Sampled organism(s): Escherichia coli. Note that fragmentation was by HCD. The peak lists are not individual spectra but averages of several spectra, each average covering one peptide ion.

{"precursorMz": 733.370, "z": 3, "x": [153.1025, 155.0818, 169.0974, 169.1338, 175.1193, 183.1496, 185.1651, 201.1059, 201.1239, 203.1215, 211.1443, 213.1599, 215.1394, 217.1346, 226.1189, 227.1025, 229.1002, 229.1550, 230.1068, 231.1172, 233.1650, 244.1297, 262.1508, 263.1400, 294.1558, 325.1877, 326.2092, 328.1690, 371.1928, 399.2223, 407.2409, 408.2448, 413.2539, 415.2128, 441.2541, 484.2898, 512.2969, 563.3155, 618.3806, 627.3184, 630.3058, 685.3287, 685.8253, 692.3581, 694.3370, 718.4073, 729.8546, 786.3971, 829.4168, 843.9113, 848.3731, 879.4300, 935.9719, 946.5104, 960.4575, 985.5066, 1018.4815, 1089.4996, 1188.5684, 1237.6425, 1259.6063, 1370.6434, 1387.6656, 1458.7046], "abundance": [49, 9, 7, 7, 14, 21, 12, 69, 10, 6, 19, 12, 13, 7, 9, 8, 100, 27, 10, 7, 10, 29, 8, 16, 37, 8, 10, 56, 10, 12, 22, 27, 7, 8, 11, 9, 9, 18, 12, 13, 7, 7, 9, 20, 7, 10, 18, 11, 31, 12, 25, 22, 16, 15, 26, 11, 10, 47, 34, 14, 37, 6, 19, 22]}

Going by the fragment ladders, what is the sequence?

The precursor at m/z 733.370, charge 3+, has a neutral mass of 2197.088 Da.

y series from the C-terminal end, starting value H2O + H+ (19.018):
y1 175.1193: +156.1015 = R
y2 262.1508: +87.0315 = S
y? 563.3155: +301.1647 = a gap, left open
y? 692.3581: +129.0426 = E
y? 829.4168: +137.0587 = H
y? 960.4575: +131.0407 = M
y? 1089.4996: +129.0421 = E
y? 1188.5684: +99.0688 = V
y? 1259.6063: +71.0379 = A
y? 1387.6656: +128.0593 = Q
y? 1458.7046: +71.0390 = A
The gap from the last y ion to the whole peptide (MH+) is 739.39, which corresponds to a gap, left open

In the b series, reading runs from the N-terminus and begins at a proton (1.007):
b2 229.1002: +228.0929 = perhaps D + L/I, or E + V, or M + P, or N + N (order unknown)
b3 328.1690: +99.0688 = V
b4 441.2541: +113.0851 = L/I
b? 627.3184: +186.0643 = perhaps W, or A + D, or E + G (order unknown)

b 627.3184 plus y 1458.7046 differs from the neutral mass plus two protons by 113.08 = L/I

Result: <gap 228.0929>VL<gap 186.0643>LAQAVEMHE<gap 301.1647>SR, incomplete where a mass is shown. Any L could be I.

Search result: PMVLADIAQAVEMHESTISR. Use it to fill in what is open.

228.0929 = PM (calculated 228.093)
186.0643 = AD (calculated 186.064)
301.1647 = STI (calculated 301.164)
The whole peptide comes to 2197.087 Da, against 2197.088 measured.

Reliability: high, 99%
Peak annotations:
- b2, 229.1002
- a2, 201.1059
- b3, 328.1690
- y9, 1089.4996
- y11, 1259.6063
- y10, 1188.5684
- y7, 829.4168
- y8, 960.4575
- y13, 1458.7046
- y16^2, 879.4300
- y6, 692.3581
- y12, 1387.6656
- y5, 563.3155
- y13^2, 729.8546
- y17^2, 935.9719
- y1, 175.1193
- b6, 627.3184
- internal-TI, 215.1394
- y15^2, 843.9113
- internal-VL, 213.1599
- internal-VL-CO, 185.1651
- internal-VLAD, 399.2223
- y18^2, 985.5066
- b4, 441.2541
- y14^2, 786.3971
- internal-ADIA, 371.1928
- b2+i, 230.1068
- internal-IS, 201.1239
- y12-NH3^2, 685.8253
- y7^2, 415.2128
- y2, 262.1508
- y11^2, 630.3058
- y12-H2O^2, 685.3287
- a4, 413.2539
- internal-MV, 231.1172
- y12^2, 694.3370
- y12-NH3, 1370.6434
- internal-MV-CO, 203.1215